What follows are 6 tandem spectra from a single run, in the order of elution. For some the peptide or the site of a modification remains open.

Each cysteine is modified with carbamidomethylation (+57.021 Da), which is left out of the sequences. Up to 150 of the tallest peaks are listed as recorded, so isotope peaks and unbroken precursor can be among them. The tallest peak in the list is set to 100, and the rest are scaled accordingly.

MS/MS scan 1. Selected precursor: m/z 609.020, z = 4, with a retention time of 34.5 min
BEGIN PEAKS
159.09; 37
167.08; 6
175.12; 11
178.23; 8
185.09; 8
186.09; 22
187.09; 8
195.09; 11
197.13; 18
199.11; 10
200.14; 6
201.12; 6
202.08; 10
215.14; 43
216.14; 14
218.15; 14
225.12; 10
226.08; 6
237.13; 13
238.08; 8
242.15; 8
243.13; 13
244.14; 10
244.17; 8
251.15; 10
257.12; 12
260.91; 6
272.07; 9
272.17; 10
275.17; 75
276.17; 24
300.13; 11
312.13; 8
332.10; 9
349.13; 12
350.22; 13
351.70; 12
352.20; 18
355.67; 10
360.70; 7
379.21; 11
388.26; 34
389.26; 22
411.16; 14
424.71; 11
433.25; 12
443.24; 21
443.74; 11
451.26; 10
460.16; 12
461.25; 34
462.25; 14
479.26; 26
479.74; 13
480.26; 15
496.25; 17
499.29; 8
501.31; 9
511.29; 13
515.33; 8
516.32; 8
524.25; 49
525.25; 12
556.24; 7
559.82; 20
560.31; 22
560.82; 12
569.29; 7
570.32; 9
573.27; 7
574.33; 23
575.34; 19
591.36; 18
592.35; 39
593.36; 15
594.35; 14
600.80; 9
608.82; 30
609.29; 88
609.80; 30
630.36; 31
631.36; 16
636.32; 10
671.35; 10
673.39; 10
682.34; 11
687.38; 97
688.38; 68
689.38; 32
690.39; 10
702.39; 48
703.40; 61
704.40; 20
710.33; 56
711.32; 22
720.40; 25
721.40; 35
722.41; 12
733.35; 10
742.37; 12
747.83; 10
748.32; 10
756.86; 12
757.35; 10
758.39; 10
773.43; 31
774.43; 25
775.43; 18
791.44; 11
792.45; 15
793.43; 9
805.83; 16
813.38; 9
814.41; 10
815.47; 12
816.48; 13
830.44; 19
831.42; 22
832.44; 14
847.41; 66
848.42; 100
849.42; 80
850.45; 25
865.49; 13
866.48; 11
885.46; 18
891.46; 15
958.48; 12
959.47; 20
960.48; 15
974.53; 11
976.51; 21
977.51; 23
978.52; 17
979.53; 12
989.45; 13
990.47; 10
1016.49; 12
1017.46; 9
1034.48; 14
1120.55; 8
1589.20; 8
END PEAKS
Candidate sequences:
  HGTDLWIDSM(+15.99)NSAPSHS(+79.97)PEKK (confidence 0.75)
  HGTDLWIDSM(+15.99)NSAPS(+79.97)HSPEKK (confidence 0.10)
The doubt is over which residue is modified.
Precursor neutral mass: 2432.051 Da
Matched peaks (first sequence): b6 710.33, b5 524.25, imm(W) 159.09, b6 13C 711.32, a5 496.25, y14 2+ 805.83, y8-H3PO4 891.46, b4 411.16, y8 989.45, b5 13C 525.25, b2 195.09, b6 2+ 355.67, y13 2+ 748.32, y4 501.31, y15-H3PO4 2+ 813.38, y5-H3PO4 570.32, y4-H2O 2+ 242.15
Apparently also in the isolation window: EIVHIQAGQCGNQIGAK (3+, m/z 608.31): y2 218.15, b2 243.13, y3 275.17, y4 388.26, y5 516.32, y6 630.36, y7 687.38, b6 720.40, b7 791.44, y8 847.41

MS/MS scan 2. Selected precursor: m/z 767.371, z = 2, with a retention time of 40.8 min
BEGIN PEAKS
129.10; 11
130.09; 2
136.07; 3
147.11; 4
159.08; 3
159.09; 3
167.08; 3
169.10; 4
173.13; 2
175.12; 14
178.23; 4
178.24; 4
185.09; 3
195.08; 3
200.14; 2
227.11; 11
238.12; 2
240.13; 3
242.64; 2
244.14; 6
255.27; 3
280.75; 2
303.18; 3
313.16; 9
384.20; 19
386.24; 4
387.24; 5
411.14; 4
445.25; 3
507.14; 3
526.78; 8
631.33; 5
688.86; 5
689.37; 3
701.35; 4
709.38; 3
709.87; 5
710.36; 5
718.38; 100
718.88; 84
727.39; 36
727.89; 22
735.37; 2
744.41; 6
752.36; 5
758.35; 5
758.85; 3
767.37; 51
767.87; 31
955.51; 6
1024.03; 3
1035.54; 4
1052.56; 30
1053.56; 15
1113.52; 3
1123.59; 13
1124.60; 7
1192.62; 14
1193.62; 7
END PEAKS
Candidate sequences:
  SRS(+79.97)APPNLWAAQR (confidence 0.99)
Cleavages seen: 9 of 12
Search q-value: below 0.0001
Precursor neutral mass: 1532.727 Da
Matched peaks: precursor-H3PO4 2+ 718.38, precursor-H3PO4 2+ 13C 718.88, precursor 2+ 767.37, y6-NH3 727.39, precursor 2+ 13C 767.87, y9 1052.56, b4-H3PO4 384.20, y9 13C 1053.56, y1 175.12, y11-H3PO4 1192.62, y10 1123.59, b2-NH3 227.11, b3-H3PO4 313.16, y9 2+ 526.78, y11-H3PO4 13C 1193.62, y10 13C 1124.60, b2 244.14, y6 744.41, y8 955.51, y5 631.33, precursor-H2O 2+ 758.35, internal-AP 169.10, y9-NH3 1035.54, b3 411.14, y4 445.25, imm(W) 159.09, y2 303.18

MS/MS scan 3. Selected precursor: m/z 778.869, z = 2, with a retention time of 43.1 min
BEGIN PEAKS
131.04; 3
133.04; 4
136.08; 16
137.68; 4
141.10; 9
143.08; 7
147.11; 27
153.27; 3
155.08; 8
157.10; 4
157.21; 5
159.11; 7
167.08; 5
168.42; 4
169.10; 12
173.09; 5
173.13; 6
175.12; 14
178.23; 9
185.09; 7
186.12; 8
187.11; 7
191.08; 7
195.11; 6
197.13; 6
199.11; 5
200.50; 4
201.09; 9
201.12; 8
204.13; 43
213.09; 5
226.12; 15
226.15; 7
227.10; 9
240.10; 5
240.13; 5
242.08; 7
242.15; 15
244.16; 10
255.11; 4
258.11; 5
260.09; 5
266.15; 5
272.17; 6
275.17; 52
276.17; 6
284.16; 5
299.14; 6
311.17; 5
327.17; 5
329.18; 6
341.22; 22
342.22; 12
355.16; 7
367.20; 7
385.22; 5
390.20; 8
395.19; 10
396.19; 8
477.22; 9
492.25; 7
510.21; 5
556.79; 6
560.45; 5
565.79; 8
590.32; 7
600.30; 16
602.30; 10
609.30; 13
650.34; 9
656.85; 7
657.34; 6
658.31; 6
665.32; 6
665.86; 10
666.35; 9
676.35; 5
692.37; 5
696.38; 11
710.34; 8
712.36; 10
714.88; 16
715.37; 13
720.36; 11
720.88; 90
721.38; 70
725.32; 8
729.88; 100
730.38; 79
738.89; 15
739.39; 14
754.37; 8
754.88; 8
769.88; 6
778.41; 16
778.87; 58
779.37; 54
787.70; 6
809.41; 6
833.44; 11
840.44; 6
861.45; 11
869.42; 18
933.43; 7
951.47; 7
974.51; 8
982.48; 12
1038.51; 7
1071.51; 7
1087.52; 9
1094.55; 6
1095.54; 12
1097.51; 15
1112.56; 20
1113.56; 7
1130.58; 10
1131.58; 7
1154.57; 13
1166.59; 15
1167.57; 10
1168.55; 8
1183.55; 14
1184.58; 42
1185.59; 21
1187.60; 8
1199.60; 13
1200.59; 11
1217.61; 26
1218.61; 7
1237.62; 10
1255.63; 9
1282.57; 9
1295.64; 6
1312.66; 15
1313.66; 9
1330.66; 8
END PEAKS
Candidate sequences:
  GALSS(+79.97)SLRDLSDAGK (confidence 0.50)
  GALSSS(+79.97)LRDLSDAGK (confidence 0.50)
The doubt is over which residue is modified.
Precursor neutral mass: 1555.723 Da
Matched peaks (first sequence): precursor-H3PO4 2+ 729.88, precursor-H3PO4 2+ 13C 730.38, y3 275.17, y2 204.13, b12-H3PO4 1184.58, y1 147.11, y12-H3PO4 1217.61, b12-H3PO4 13C 1185.59, b3 242.15, b14-H3PO4 1312.66, y12-H3PO4 2+ 609.30, y8 861.45, y13-H3PO4 2+ 665.86, y11-H3PO4 1130.58, b14-H3PO4 13C 1313.66, y5 477.22, b13-H3PO4 1255.63, b12 1282.57, y2-H2O 186.12, y11-H3PO4 2+ 565.79, y4 390.20, y9 974.51, y12-H3PO4 13C 1218.61, y6 590.32, y11-H3PO4 13C 1131.58, y2-NH3 187.11, b4 329.18, precursor-H2O 2+ 769.88, internal-LRD 385.22, b4-H2O 311.17

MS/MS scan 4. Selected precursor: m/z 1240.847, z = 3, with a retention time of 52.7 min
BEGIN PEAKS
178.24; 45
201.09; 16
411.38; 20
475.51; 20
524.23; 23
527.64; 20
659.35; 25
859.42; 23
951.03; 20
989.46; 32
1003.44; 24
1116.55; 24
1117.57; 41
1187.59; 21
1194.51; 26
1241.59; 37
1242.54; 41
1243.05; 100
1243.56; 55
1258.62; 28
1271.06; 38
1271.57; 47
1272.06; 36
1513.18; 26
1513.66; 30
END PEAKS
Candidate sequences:
  NST(+79.97)PSEPDSGQGPPAEEEEGEEEAAKEEAEAQGVR (confidence 0.25)
  NSTPS(+79.97)EPDSGQGPPAEEEEGEEEAAKEEAEAQGVR (confidence 0.15)
  NS(+79.97)TPSEPDSGQGPPAEEEEGEEEAAKEEAEAQGVR (confidence 0.10)
  NSTPSEPDS(+79.97)GQGPPAEEEEGEEEAAKEEAEAQGVR (confidence 0.10)
  other (confidence 0.40)
The doubt is over which residue is modified.
Precursor neutral mass: 3719.519 Da
Matched peaks (first sequence): y23 2+ 13C 1243.05, y23 2+ 13C2 1243.56, y24 2+ 13C 1271.57, y23 2+ 1242.54, y24 2+ 1271.06, y24 2+ 13C2 1272.06, y12 1258.62, y6 659.35, y10 1116.55, internal-PPAEE 524.23, y8 859.42, y11 1187.59

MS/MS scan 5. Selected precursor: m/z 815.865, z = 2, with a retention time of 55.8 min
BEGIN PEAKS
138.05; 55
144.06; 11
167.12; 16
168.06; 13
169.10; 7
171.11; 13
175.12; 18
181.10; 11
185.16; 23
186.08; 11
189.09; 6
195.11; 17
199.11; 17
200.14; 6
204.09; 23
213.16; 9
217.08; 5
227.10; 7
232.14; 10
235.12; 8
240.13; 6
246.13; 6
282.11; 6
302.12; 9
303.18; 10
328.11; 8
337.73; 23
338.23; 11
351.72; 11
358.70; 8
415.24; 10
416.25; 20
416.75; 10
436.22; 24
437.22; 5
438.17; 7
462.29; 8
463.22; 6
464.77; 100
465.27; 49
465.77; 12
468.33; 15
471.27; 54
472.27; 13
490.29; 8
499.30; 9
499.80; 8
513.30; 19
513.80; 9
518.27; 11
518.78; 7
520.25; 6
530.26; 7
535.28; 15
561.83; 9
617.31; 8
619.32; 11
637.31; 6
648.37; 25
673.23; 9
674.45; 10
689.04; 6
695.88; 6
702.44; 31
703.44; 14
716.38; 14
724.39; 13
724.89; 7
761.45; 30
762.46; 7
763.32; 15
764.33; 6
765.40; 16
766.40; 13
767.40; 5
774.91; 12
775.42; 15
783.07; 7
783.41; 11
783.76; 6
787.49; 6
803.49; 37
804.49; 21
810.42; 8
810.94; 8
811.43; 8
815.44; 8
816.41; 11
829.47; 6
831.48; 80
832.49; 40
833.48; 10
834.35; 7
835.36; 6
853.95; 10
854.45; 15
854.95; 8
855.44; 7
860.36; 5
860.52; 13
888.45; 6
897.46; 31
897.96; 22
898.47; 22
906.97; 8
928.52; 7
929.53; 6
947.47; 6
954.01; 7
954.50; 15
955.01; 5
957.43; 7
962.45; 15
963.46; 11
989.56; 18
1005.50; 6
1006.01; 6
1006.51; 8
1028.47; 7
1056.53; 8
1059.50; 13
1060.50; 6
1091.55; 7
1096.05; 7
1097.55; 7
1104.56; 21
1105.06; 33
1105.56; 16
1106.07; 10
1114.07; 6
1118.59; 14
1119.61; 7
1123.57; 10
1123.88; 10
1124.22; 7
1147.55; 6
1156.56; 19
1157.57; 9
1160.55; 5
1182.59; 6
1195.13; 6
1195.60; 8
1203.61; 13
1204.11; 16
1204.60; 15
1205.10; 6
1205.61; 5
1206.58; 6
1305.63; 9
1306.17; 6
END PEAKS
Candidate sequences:
  S(+79.97)ESEEEVLLVSSSR (confidence 0.80)
  SES(+79.97)EEEVLLVSSSR (confidence 0.10)
The doubt is over which residue is modified.
Precursor neutral mass: 1629.715 Da
Matched peaks (first sequence): y7 761.45, y6 648.37, y4 436.22, y9 989.56, y1 175.12, y5 535.28, y10 1118.59, y8 860.52, b6-H3PO4 673.23, y7 13C 762.46, b10-H3PO4 1097.55, y4 13C 437.22

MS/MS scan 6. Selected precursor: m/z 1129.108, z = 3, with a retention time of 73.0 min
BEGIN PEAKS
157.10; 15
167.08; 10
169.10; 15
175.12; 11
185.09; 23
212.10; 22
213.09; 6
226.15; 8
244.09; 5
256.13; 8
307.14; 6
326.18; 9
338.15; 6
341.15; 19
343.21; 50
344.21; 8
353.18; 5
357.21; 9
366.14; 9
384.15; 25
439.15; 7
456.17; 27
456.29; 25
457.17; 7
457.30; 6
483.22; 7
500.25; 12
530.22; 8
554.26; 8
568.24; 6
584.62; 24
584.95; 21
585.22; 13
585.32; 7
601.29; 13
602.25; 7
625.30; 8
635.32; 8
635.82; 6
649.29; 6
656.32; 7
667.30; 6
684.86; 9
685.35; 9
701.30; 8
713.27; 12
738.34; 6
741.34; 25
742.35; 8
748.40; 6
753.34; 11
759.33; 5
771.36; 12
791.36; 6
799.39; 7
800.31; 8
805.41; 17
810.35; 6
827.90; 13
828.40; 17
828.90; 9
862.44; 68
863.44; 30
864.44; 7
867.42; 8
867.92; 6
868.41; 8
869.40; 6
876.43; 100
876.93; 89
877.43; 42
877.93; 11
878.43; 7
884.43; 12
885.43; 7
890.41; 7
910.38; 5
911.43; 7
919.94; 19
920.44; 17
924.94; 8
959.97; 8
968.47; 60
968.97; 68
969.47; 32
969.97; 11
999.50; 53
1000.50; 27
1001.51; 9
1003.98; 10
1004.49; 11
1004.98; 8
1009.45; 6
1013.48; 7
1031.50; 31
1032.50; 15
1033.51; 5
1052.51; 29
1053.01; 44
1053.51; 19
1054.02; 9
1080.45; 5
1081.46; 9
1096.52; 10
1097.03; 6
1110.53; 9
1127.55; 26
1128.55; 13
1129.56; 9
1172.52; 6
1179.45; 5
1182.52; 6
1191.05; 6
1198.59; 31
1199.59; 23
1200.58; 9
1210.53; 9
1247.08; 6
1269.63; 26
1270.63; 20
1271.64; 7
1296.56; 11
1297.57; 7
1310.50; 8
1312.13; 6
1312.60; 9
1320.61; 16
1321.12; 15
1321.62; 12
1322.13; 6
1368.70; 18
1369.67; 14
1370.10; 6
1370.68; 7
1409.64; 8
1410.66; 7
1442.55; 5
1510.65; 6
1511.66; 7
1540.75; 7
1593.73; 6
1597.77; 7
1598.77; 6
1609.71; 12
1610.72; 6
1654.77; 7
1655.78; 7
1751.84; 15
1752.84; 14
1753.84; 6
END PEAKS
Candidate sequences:
  TPDTDFTGHSLFDS(+79.97)DVEMDDYTDHEQCK (confidence 0.25)
  T(+79.97)PDTDFTGHSLFDSDVEMDDYTDHEQCK (confidence 0.20)
  TPDTDFTGHSLFDSDVEMDDY(+79.97)TDHEQCK (confidence 0.05)
  other (confidence 0.50)
The doubt is over which residue is modified.
Precursor neutral mass: 3384.302 Da
Matched peaks (first sequence): y10 1310.50, y5 701.30, b5 530.22, b11 1172.52, y2 307.14, y8 1080.45

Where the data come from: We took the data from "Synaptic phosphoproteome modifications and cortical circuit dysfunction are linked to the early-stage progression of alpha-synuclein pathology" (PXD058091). The origin of the sample is Mus musculus. Proteins were proteolysed with trypsin. Fragmentation by HCD; spectra measured on Orbitrap Fusion Lumos.